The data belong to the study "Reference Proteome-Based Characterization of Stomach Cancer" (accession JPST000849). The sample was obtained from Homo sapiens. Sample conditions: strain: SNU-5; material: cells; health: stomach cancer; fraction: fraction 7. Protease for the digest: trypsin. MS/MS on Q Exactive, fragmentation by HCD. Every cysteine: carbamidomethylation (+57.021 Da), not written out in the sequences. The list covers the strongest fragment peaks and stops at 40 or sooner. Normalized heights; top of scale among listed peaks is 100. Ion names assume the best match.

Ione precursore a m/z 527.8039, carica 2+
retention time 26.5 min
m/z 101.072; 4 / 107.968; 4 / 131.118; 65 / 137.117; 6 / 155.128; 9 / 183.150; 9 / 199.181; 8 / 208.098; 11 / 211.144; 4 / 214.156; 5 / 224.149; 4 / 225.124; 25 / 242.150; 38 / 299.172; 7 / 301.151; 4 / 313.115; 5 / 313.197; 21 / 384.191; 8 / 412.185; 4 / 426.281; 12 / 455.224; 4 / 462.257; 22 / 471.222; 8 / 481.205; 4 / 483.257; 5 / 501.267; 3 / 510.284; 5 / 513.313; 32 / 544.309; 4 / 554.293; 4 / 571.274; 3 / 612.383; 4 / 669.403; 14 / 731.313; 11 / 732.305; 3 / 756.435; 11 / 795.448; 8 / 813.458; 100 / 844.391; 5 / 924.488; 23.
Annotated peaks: 155.128 [y1 +K(+8.01)], 313.197 [y3 +AS], 426.281 [y4 +L], 513.313 [y5 +S], 612.383 [y6 +V], 669.403 [y7 +G], 756.435 [y8 +S], 242.150 [b2 +LQ], 299.172 [b3 +G], 137.117 [y1-H2O], 224.149 [y2-H2O], 924.488 [y10-NH3], 462.257 [y10-H2O^2+], 225.124 [b2-NH3], 214.156 [a2], 301.151 [internal-GSGV], 101.072 [Q immonium]
Plausible peptides:
1. LQGSGVSLASK(+8.01): 0.99
Modifications: a heavy SILAC label on K11
Chemical formula: C38[13C]6H79N11[15N]2O16
Intensity explained: 46%
Backbone bonds with an ion: 8 of 10
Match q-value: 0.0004
Source protein: Neuroblast differentiation-associated protein AHNAK (AHNAK, Q09666)
Position in protein: 5848-5858